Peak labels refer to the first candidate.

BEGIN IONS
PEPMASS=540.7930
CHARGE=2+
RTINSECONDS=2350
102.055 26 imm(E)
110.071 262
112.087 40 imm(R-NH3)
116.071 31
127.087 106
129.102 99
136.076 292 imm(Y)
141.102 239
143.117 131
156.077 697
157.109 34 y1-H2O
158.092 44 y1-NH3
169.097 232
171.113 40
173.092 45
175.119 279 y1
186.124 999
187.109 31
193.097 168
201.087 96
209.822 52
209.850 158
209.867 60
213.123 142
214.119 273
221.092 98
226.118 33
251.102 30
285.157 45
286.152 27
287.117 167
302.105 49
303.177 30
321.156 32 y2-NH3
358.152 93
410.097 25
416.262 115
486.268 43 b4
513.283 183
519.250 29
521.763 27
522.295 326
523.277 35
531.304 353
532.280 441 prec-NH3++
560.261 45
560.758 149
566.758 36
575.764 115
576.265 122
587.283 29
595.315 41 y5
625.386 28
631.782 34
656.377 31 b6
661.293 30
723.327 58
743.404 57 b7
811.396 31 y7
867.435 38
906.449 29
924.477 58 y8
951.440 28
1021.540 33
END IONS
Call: RLSEIGSYR
Match confidence: 99%
PTMs: none; Residues whose order the peaks leave open: S3-E4, I5-G6

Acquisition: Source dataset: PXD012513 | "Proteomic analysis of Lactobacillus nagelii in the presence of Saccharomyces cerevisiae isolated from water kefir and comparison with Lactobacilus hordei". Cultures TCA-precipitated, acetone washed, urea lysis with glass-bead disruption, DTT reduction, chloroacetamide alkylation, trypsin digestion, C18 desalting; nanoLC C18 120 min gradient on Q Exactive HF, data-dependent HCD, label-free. The sample: organism: Liquorilactobacillus hordei; strain: TMW 1.1822; material: whole culture cells; treatment: none (single culture); time: 10 hour; medium: water kefir medium. Enzymatic digestion was performed using trypsin. The instrument was Q Exactive HF, and the fragmentation method was HCD.